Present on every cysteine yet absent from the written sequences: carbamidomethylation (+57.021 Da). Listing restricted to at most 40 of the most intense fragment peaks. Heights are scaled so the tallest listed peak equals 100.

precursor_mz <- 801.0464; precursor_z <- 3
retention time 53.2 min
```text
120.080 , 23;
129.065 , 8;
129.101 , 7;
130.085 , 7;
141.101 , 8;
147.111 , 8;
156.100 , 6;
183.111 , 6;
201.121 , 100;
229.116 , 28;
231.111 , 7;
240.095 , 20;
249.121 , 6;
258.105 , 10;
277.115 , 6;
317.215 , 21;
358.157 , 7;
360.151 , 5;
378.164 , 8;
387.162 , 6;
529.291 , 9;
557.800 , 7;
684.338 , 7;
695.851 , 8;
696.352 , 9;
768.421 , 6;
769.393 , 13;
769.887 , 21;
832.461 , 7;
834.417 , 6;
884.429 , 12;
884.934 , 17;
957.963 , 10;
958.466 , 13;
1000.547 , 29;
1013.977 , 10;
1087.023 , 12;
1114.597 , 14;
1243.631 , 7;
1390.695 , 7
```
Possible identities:
  DIEQFTEFFENPAFRPDGLK via the M+1 peak [0.60]
  DIEQ(deam)FTEFFENPAFRPDGLK [0.30]
Labelled peaks (first sequence): 120.080 Imm-F, 129.101 y1-H2O+, 130.085 y1-NH3+, 147.111 y1+, 201.121 a2+, 229.116 b2+, 231.111 int FT-H2O, 240.095 int EQ-H2O, 249.121 int FT, 258.105 int EQ, 277.115 int EF, 317.215 y3+, 358.157 b3+, 360.151 int FTE-H2O, 378.164 int FTE, 529.291 y5+, 557.800 y10++, 684.338 int PAFRPD, 695.851 y12++, 696.352 y12++ isotope, 769.393 y13++, 832.461 y7+, 884.429 y15++, 884.934 y15++ isotope, 957.963 y16++, 958.466 y16++ isotope, 1000.547 y9+, 1114.597 y10+, 1243.631 y11+, 1390.695 y12+

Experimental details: The sample was prepared from Homo sapiens. Digest: trypsin. Ion dissociation was performed by HCD.